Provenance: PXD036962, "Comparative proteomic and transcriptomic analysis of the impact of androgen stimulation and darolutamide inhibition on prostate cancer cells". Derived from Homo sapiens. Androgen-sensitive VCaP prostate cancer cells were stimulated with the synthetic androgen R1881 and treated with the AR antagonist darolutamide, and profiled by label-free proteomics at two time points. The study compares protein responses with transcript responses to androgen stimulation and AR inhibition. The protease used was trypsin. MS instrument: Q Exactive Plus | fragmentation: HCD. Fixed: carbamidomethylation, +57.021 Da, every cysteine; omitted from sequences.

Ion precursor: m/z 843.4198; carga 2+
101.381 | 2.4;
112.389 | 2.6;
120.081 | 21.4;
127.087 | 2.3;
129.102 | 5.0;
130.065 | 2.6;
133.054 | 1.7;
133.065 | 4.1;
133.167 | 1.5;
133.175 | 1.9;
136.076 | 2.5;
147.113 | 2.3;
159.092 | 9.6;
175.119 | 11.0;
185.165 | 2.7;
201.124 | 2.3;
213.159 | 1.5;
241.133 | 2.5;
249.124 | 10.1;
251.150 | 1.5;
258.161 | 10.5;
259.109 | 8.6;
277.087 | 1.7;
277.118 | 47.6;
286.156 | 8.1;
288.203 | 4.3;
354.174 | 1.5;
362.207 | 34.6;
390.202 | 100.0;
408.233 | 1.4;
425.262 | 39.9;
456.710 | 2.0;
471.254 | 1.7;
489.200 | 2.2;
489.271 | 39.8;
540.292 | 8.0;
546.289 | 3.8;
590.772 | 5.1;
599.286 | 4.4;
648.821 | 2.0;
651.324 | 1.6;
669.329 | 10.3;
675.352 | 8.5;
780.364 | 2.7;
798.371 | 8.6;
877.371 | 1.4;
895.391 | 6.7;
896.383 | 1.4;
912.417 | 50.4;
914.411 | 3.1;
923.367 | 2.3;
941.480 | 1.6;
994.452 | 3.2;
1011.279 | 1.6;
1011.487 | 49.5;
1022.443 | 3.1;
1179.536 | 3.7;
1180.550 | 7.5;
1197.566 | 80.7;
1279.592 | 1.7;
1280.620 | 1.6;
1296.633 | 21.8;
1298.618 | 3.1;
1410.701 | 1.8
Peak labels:
175.119  y1 +R
288.203  y2 +L
425.262  y3 +H
540.292  y4 +D
669.329  y5 +E
798.371  y6 +E
912.417  y7 +N
456.710  y7^2
1011.487  y8 +V
1197.566  y9 +W
599.286  y9^2
1296.633  y10 +V
648.821  y10^2
277.118  b2 +[Formyl]-TF
390.202  b3 +L
489.271  b4 +V
675.352  b5 +W
408.233  y3-NH3
651.324  y5-H2O
780.364  y6-H2O
895.391  y7-NH3
994.452  y8-NH3
590.772  y9-NH3^2
259.109  b2-H2O
249.124  a2
362.207  a3
185.165  internal LV-CO
213.159  internal LV
251.150  internal HL
258.161  internal VW-CO
286.156  internal VW
120.081  immonium F
159.092  immonium W
Match: [Formyl]-TFLVWVNEEDHLR, 90%
PTMs: formylation on the N-terminus; Elemental formula: C77H112N20O23; Theoretical neutral mass: 1684.8209 Da; Precursor mass error: +2.4 ppm; Intensity explained: 89%; Bonds covered: 11 of 12; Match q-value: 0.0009; Protein match: Creatine kinase B-type (CKB, P12277); Organism: Homo sapiens; Order taken from the database: T1-F2